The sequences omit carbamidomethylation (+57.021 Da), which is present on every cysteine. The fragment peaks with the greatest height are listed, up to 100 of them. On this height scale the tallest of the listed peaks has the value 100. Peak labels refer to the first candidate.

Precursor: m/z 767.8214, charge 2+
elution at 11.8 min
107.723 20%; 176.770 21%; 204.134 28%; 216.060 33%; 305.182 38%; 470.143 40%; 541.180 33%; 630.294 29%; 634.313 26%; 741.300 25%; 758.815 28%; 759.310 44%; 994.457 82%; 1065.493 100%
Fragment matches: 204.134: y2+ | 305.182: y3+ | 634.313: y6+ | 994.457: y9+ | 1065.493: y10+ | 630.294: y12++ | 470.143: b4+ | 541.180: b5+ | 741.300: b7+ | 758.815: prec-H2O++ | 759.310: prec-NH3++
Top hit: CN(deam)GHASLCNTNTGK
Estimated probability: 98%
Next best: none
Cleavages seen: 7 of 13
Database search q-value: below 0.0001
Protein: Attractin (ATRN, O75882)
Position in protein: 1111-1124
Neutral mass: 1533.628 Da
Order taken from the database: C1-N2, G3-H4, S6-L7, N9-N11, G13-K14

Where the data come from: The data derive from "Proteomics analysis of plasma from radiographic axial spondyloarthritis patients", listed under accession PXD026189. Sample source (organism): Homo sapiens. Digestion protease: trypsin. The experiment used Q Exactive HF as its mass spectrometer.